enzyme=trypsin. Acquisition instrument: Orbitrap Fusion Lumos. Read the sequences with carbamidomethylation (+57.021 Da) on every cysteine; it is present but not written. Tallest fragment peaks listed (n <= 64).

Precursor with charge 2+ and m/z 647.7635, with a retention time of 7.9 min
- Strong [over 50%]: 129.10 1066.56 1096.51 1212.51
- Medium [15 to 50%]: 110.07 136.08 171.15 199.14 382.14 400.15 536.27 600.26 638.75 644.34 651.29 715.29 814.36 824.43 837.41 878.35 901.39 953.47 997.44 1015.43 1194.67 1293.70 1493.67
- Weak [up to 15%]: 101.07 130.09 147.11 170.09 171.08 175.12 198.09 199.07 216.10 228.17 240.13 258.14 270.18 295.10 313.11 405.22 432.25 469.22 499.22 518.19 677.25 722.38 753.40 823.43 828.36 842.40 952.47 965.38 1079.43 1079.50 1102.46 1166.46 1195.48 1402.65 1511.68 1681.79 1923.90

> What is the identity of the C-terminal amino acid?
R = arginine.

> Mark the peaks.
101.07 [a1]; 136.08 [immonium Y]; 175.12 [y1]; 198.09 [b2-H2O]; 199.07 [b2-NH3]; 216.10 [b2]; 313.11 [b3-NH3]; 400.15 [b4-NH3]; 405.22 [y3-CH4SO]; 469.22 [y3]; 536.27 [y4-CH4SO]; 600.26 [y4]; 638.75 [prec-H2O^2+]; 651.29 [y5-CH4SO]; 677.25 [b6-H2O]; 715.29 [y5]; 814.36 [y6-CH4SO]; 878.35 [y6]; 901.39 [y7-CH4SO]; 965.38 [y7]; 1015.43 [y8-CH4SO]; 1079.43 [y8]; 1102.46 [y9-CH4SO]; 1166.46 [y9]

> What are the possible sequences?
QSNSYDMFM[+15.9949]R, almost certain, 98%

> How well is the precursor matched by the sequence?
Since the calculated m/z is 647.7632, the error works out to +0.5 ppm.

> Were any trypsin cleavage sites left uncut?
Missed sites: 0.

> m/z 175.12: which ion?
For m/z 175.12, the assignment is y1: the last residue (R), charge 1+.